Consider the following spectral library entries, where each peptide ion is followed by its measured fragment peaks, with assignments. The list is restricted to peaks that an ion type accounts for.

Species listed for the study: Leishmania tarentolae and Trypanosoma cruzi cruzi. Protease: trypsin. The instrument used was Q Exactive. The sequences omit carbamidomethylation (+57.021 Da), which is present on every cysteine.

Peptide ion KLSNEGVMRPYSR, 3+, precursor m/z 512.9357
175.119 : 80 = y1
483.251 : 164 = y8²⁺
522.264 : 159 = y4
547.773 : 55 = y9²⁺
604.792 : 111 = y10²⁺
639.298 : 88 = y11-H2O²⁺
648.311 : 999 = y11²⁺
695.845 : 73 = y12-H2O²⁺
704.853 : 840 = y12²⁺
792.379 : 136 = y6-NH3
948.470 : 79 = y8-NH3
Conf.: high